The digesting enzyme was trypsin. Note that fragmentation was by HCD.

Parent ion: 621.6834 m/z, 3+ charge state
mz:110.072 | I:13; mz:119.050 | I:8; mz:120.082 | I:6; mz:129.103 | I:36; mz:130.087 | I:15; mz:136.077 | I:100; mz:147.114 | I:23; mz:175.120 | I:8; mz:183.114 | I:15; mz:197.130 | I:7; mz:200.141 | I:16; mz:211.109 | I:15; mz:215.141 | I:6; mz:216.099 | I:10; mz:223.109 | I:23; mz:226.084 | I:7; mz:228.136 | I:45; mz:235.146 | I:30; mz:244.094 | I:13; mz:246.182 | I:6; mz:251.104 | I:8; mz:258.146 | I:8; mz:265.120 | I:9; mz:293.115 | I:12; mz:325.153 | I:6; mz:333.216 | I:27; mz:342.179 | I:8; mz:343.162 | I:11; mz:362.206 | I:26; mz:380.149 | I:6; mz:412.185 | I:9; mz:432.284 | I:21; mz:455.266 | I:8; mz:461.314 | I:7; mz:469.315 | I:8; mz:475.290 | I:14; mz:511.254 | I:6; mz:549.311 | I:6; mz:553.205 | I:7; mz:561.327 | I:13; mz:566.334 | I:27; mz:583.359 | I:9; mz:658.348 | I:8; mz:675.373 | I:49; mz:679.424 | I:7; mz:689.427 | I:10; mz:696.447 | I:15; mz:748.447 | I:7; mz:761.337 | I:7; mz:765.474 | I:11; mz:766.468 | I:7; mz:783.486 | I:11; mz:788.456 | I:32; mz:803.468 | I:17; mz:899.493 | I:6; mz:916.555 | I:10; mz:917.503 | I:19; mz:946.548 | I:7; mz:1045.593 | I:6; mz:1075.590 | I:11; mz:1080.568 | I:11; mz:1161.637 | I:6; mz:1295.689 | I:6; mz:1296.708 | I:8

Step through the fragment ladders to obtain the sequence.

Precursor (3+) at m/z 621.6834: neutral mass 1862.028 Da.

y series, C-terminal end first, starting from the mass of water plus a proton (19.018):
y1 147.114: +128.096 = K
y2 246.182: +99.068 = V
y3 333.216: +87.034 = S
y4 432.284: +99.068 = V
y5 561.327: +129.043 = E
y6 675.373: +114.046 = N
y7 788.456: +113.083 = L/I
y8 917.503: +129.047 = E
y9 1080.568: +163.065 = Y
Gap between the last y ion and the whole peptide (MH+): 782.47 = an unresolved gap

b ions: N-terminus first, starting mass one proton (1.007):
b? 469.315: +468.308 = an unresolved gap
b? 583.359: +114.044 = N
b? 696.447: +113.088 = L/I
b? 783.486: +87.039 = S
b? 946.548: +163.062 = Y
b? 1075.590: +129.042 = E

These singly charged ions give only part of the sequence: <gap 468.308>NLSYELNEVSVK. L stands for leucine or isoleucine, which have the same mass.

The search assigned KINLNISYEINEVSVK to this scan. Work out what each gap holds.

KINL accounts for the 468.308 gap (calc. 468.306).
Calculated mass 1862.015 Da; observed 1862.028 Da.

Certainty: secure
Fragment assignments:
136.077	Y immonium
675.373	y6
228.136	int. IN
129.103	y1-H2O
788.456	y7
333.216	y3
566.334	b5-NH3
147.114	y1
223.109	int. SY-CO
432.284	y4
917.503	y8
200.141	int. IN-CO
130.087	y1-NH3
696.447	b6
561.327	y5
244.094	int. NE
293.115	int. YE
343.162	int. NEV
783.486	b7
1075.590	b9
765.474	b7-H2O
1080.568	y9
216.099	int. NE-CO
265.120	int. YE-CO
583.359	b5
251.104	int. SY
455.266	int. INLN
469.315	b4
342.179	int. NLN
658.348	y6-NH3
226.084	int. NE-H2O
679.424	b6-NH3
946.548	b8
246.182	y2
325.153	int. NEV-H2O
380.149	int. SYE
899.493	y8-H2O